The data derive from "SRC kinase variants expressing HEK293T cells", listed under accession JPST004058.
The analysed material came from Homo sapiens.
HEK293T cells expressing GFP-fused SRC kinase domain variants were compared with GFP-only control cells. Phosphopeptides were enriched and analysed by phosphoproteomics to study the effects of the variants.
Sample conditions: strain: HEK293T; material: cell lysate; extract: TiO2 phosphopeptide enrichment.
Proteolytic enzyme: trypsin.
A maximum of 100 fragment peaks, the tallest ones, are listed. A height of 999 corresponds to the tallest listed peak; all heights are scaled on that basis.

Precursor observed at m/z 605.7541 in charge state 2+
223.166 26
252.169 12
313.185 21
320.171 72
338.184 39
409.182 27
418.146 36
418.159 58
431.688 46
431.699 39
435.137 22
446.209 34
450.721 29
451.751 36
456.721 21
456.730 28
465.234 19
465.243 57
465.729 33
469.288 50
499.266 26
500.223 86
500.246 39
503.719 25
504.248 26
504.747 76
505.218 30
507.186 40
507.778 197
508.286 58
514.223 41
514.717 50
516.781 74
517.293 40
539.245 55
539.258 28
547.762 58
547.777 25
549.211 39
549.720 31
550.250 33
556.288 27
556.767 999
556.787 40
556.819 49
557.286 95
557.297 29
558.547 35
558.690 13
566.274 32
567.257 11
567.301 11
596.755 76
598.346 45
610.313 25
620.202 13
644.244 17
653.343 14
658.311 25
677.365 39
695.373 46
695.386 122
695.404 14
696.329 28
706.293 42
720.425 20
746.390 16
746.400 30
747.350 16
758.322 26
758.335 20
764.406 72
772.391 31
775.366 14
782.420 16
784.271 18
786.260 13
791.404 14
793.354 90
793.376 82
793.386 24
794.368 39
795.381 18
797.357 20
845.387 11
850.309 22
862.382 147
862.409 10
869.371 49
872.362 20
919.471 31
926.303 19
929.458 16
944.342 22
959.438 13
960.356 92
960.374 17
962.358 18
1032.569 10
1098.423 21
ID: LHS[+79.9663]PERS[+79.9663]PK (99%)
Mods: phosphorylation on S3 and phosphorylation on S7
Calculated monoisotopic mass: 1209.4945 Da
Protein match: Lebercilin (LCA5, Q86VQ0)
Position in protein: 499-507
Organism: Homo sapiens
Observed mass: 1209.494 Da
Stretches of unproven order: P4-E5, R6-K9
Peaks accounted for:
567.257: y4+
793.354: y6+
960.356: y7+
549.211: y8++
418.146: b3+
644.244: b5+
313.185: y3-H3PO4+
469.288: y4-H3PO4+
695.386: y6-H3PO4+
862.382: y7-H3PO4+
431.699: y7-H3PO4++
500.223: y8-H3PO4++
320.171: b3-H3PO4+
869.371: b7-H3PO4+
556.767: parent-H3PO4++
596.755: parent-H2O++